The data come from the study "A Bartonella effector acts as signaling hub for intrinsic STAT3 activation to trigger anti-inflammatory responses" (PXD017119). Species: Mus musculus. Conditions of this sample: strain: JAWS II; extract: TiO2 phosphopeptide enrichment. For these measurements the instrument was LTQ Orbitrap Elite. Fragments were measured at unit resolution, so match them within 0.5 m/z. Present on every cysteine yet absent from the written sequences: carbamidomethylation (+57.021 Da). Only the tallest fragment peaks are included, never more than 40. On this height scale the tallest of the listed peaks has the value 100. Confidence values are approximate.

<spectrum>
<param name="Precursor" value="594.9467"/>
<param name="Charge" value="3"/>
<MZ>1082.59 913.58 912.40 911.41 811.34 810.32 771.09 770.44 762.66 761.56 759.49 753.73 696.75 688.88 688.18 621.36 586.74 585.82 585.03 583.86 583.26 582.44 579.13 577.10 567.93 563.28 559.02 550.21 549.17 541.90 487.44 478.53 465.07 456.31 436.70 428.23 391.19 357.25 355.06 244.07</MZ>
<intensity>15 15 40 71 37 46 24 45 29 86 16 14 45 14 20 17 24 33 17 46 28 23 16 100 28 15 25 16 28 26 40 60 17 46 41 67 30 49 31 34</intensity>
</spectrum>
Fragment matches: y2+ +PK = 244.07 | y3+ +F = 391.19 | y5+ +AS = 549.17 | y7+ +NM(+15.99) = 810.32 | y8+ +T = 911.41 | y8++ = 456.31 | y11++ +CGI = 621.36 | y14++ +NNA = 771.09 | b3+ +NKN = 357.25 | b7+ = 759.49 | b8++ +I = 436.70 | b9++ +T = 487.44 | b13++ = 696.75 | b14++ +F = 770.44 | b13-H2O++ or b13-NH3++ = 688.18 | y8+ 13C = 912.40
Hits:
#1 NKNNACGITNM(+15.99)ASFPK, confident
Modified residues: oxidation on M11 | Chemical formula: C73H119N23O25S2 | Calculated mass: 1781.8189 Da | Error: -0.3 ppm | From protein: Cathepsin K (Ctsk, P55097) | Species: Mus musculus